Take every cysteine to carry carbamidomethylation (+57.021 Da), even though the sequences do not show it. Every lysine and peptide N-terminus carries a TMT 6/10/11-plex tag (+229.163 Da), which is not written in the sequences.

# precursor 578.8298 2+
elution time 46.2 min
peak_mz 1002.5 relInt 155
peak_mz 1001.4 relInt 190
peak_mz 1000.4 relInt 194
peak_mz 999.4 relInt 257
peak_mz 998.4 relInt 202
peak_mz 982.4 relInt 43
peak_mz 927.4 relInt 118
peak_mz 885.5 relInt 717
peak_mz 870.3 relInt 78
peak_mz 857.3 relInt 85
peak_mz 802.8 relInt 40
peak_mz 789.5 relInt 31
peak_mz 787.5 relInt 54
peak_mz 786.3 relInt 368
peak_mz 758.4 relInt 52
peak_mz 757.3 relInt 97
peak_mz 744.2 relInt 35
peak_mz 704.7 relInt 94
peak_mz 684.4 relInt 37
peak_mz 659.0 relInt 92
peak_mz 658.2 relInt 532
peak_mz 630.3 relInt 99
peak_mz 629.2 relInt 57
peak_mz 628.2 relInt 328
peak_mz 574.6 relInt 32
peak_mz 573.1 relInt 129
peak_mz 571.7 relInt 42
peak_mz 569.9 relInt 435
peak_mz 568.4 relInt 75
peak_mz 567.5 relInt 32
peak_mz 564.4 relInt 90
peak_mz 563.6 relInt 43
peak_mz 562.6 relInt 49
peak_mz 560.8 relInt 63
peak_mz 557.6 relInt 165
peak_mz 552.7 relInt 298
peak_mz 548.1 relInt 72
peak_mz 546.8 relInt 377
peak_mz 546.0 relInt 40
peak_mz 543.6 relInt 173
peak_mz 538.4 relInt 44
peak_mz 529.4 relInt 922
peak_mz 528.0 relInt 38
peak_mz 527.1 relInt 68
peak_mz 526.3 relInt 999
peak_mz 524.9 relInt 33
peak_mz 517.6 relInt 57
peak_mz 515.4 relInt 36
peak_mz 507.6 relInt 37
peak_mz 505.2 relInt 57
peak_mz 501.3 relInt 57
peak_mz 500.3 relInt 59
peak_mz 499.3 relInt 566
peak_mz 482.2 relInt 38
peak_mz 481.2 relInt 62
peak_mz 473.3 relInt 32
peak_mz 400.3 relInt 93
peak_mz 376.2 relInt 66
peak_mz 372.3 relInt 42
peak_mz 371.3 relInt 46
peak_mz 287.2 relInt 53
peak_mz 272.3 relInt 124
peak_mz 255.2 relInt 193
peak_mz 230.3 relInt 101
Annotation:
272.3	y2 +PR
371.3	y3 +V
499.3	y4 +Q
628.2	y5 +E
757.3	y6 +E
870.3	y7 +L
287.2	b1 +G
400.3	b2 +L
529.4	b3 +E
658.2	b4 +E
786.3	b5 +Q
885.5	b6 +V
982.4	b7 +P
255.2	y2-17
481.2	y4-18
630.3	a4
569.9	p-18^2
500.3	y4 13C
629.2	y5 13C
659.0	b4 13C
787.5	b5 13C
Plausible peptides:
* GLEEQVPR: confident, 99%
Formula: C47[13C]4H86N13[15N]O16
Explained intensity: 51%
Cleavages seen: 7 of 7
Organism: Mus musculus

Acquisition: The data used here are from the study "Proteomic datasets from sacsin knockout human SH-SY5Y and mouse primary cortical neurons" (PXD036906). Sample organism: Mus musculus. Protein digestion was performed with trypsin. MS/MS fragmentation: CID. Fragments were measured at unit resolution, so match them within 0.5 m/z.